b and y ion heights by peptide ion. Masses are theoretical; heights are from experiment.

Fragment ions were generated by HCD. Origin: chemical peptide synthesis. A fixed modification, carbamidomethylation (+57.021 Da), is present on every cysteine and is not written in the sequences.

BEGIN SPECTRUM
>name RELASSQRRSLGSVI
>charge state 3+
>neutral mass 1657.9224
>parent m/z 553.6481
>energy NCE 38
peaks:
132.102, 999 [y1]
231.170, 263 [y2]
286.151, 131 [b2]
399.235, 158 [b3]
464.752, 131 [b8++]
470.272, 210 [b4]
508.304, 105 [y9++]
542.802, 131 [b9++]
551.820, 131 [y10++]
557.304, 158 [b5]
586.318, 53 [b10++]
595.336, 53 [y11++]
630.855, 394 [y12++]
644.336, 79 [b6]
671.371, 131 [b12++]
687.397, 683 [y13++]
714.887, 79 [b13++]
731.441, 105 [y7]
751.918, 605 [y14++]
764.421, 79 [b14++]
772.395, 53 [b7]
END SPECTRUM

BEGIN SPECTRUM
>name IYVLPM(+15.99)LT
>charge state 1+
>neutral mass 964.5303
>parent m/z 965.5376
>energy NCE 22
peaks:
277.155, 10 [b2]
376.223, 80 [b3]
477.238, 999 [y4]
489.307, 40 [b4]
590.322, 120 [y5]
689.390, 30 [y6]
733.395, 30 [b6]
846.479, 100 [b7]
END SPECTRUM

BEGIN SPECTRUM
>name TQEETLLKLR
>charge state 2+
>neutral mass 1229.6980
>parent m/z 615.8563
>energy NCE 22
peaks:
175.119, 170 [y1]
230.114, 809 [b2]
288.203, 230 [y2]
359.156, 220 [b3]
416.298, 190 [y3]
488.199, 150 [b4]
501.303, 270 [y8++]
529.382, 210 [y4]
565.332, 190 [y9++]
642.466, 140 [y5]
702.330, 90 [b6]
743.514, 220 [y6]
815.415, 70 [b7]
872.556, 280 [y7]
1001.599, 999 [y8]
1056.594, 130 [b9]
END SPECTRUM

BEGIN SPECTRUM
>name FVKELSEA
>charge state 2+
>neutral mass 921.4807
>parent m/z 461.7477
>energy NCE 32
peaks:
219.098, 98 [y2]
247.144, 304 [b2]
306.130, 109 [y3]
375.239, 87 [b3]
419.214, 54 [y4]
504.282, 467 [b4]
617.366, 250 [b5]
676.351, 999 [y6]
704.398, 228 [b6]
775.420, 152 [y7]
833.440, 76 [b7]
END SPECTRUM

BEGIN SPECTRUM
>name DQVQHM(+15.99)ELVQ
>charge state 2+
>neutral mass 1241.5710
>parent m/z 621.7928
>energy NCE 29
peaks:
147.076, 999 [y1]
244.093, 180 [b2]
246.145, 380 [y2]
343.161, 30 [b3]
359.229, 20 [y3]
442.682, 190 [b7++]
471.220, 10 [b4]
499.224, 180 [b8++]
548.758, 30 [b9++]
608.279, 60 [b5]
755.314, 60 [b6]
772.366, 30 [y6]
884.357, 300 [b7]
900.424, 10 [y7]
997.441, 579 [b8]
999.493, 40 [y8]
1096.509, 490 [b9]
END SPECTRUM

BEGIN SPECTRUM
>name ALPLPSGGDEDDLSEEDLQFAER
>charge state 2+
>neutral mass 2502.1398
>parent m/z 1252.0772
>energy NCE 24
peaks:
175.119, 20 [y1]
185.128, 20 [b2]
282.181, 150 [b3]
304.162, 20 [y2]
375.199, 30 [y3]
395.265, 60 [b4]
522.267, 40 [y4]
650.326, 30 [y5]
763.410, 30 [y6]
878.437, 20 [y7]
1007.479, 20 [y8]
1054.948, 719 [y19++]
1111.490, 10 [y20++]
1136.522, 20 [y9]
1160.017, 999 [y21++]
1167.516, 10 [b12]
1216.559, 30 [y22++]
1223.554, 50 [y10]
1280.600, 20 [b13]
1336.638, 30 [y11]
1451.665, 30 [y12]
1695.734, 20 [y14]
1924.804, 10 [y17]
END SPECTRUM

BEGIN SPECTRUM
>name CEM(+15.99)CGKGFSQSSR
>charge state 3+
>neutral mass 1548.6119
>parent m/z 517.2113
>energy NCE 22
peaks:
239.124, 30 [y4++]
282.640, 90 [y5++]
290.081, 250 [b2]
349.183, 160 [y3]
356.175, 40 [y6++]
384.685, 30 [y7++]
391.635, 100 [b6++]
437.116, 130 [b3]
477.242, 430 [y4]
493.680, 140 [b8++]
537.196, 40 [b9++]
557.259, 400 [y10++]
564.274, 400 [y5]
597.147, 30 [b4]
601.225, 20 [b10++]
630.777, 999 [y11++]
654.168, 40 [b5]
695.298, 160 [y12++]
768.363, 130 [y7]
782.263, 30 [b6]
986.353, 30 [b8]
END SPECTRUM

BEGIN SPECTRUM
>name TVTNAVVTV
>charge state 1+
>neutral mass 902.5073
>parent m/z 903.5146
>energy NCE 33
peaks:
201.123, 330 [b2]
219.134, 80 [y2]
302.171, 120 [b3]
318.202, 20 [y3]
416.214, 110 [b4]
487.251, 999 [b5]
586.320, 270 [b6]
685.388, 50 [b7]
786.436, 10 [b8]
END SPECTRUM

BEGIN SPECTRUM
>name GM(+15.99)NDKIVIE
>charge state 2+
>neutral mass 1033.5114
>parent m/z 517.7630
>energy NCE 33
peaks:
148.060, 669 [y1]
205.064, 150 [b2]
261.145, 549 [y2]
319.107, 40 [b3]
387.694, 20 [b7++]
434.134, 150 [b4]
562.229, 210 [b5]
601.392, 20 [y5]
675.313, 729 [b6]
774.381, 999 [b7]
830.462, 60 [y7]
887.466, 90 [b8]
END SPECTRUM

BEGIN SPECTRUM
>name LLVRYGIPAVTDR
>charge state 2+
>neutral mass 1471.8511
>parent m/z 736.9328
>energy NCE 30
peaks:
175.119, 999 [y1]
227.175, 260 [b2]
290.146, 40 [y2]
326.244, 20 [b3]
391.194, 50 [y3]
482.345, 160 [b4]
490.262, 30 [y4]
492.305, 40 [b9++]
574.315, 50 [y10++]
623.849, 70 [y11++]
645.408, 30 [b5]
658.352, 370 [y6]
680.391, 30 [y12++]
702.430, 20 [b6]
771.436, 60 [y7]
815.514, 340 [b7]
828.457, 210 [y8]
983.604, 130 [b9]
991.521, 340 [y9]
1082.672, 140 [b10]
1183.720, 20 [b11]
1298.747, 559 [b12]
END SPECTRUM